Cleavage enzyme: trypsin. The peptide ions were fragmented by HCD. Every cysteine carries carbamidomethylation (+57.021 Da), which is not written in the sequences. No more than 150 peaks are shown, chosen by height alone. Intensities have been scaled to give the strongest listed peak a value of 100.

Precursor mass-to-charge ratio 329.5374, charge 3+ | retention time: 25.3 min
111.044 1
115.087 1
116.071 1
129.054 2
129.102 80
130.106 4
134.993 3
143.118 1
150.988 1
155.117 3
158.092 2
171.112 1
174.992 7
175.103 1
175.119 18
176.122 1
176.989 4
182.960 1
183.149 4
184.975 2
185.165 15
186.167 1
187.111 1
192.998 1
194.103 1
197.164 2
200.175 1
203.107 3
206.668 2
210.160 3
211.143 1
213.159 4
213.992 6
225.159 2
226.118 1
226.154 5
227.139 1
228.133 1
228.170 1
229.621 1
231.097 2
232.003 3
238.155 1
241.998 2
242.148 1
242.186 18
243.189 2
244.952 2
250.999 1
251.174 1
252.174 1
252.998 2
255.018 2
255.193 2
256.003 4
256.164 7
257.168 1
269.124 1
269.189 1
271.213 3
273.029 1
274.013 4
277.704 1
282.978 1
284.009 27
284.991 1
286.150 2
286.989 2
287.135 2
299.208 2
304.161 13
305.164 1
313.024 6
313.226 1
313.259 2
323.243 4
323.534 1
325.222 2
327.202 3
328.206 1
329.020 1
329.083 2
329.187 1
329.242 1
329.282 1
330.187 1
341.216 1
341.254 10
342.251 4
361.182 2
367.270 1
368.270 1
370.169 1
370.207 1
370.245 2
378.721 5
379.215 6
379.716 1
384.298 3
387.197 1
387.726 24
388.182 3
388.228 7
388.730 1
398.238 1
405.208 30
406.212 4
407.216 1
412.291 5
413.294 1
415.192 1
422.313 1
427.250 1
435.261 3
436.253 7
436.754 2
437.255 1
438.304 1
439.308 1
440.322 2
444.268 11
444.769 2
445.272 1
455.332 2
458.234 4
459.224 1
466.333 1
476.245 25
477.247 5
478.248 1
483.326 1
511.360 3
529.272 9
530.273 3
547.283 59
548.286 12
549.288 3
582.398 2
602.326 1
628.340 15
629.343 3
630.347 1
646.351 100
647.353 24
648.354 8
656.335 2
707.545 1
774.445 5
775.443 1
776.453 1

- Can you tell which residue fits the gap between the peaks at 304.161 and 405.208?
  The gap comes to 101.047. The residue that fits is threonine (T), residue mass 101.048.

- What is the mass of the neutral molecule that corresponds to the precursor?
  A neutral mass of 985.590 Da follows from (m/z − 1.00728) × 3.

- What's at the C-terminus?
  Residue: arginine (R).

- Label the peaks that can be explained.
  {"143.118": "int(VA-CO)", "158.092": "y1-NH3", "171.112": "int(VA)", "175.119": "y1", "176.122": "y1 isotope", "185.165": "a2", "186.167": "a2 isotope", "194.103": "y3-H2O²⁺", "200.175": "int(KV-CO)", "203.107": "y3²⁺", "213.159": "b2", "228.170": "int(KV)", "229.621": "y4-H2O²⁺", "231.097": "int(TE)", "242.148": "int(VAA)", "242.186": "int(LK)", "243.189": "int(LK) isotope", "286.150": "y2-H2O", "287.135": "y2-NH3", "299.208": "int(KVA)", "304.161": "y2", "305.164": "y2 isotope", "313.259": "a3", "323.243": "b3-H2O", "323.534": "parent-H2O³⁺", "341.254": "b3", "370.245": "int(KVAA)", "378.721": "y7-H2O²⁺", "379.215": "y7-NH3²⁺", "379.716": "y7-NH3²⁺ isotope", "387.197": "y3-H2O", "387.726": "y7²⁺", "388.182": "y3-NH3", "388.228": "y7²⁺ isotope", "388.730": "y7²⁺ 2nd isotope", "405.208": "y3", "406.212": "y3 isotope", "407.216": "y3 2nd isotope", "412.291": "int(LKVA)", "413.294": "int(LKVA) isotope", "422.313": "b4-H2O", "435.261": "y8-H2O²⁺", "440.322": "b4", "444.268": "y8²⁺", "444.769": "y8²⁺ isotope", "445.272": "y8²⁺ 2nd isotope", "458.234": "y4-H2O", "476.245": "y4", "477.247": "y4 isotope", "478.248": "y4 2nd isotope", "511.360": "b5", "529.272": "y5-H2O", "530.273": "y5-H2O isotope", "547.283": "y5", "548.286": "y5 isotope", "549.288": "y5 2nd isotope", "582.398": "b6", "628.340": "y6-H2O", "629.343": "y6-H2O isotope", "630.347": "y6-H2O 2nd isotope", "646.351": "y6", "647.353": "y6 isotope", "648.354": "y6 2nd isotope", "774.445": "y7", "775.443": "y7 isotope", "776.453": "y7 2nd isotope"}

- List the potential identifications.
  VLKVAATER (confident)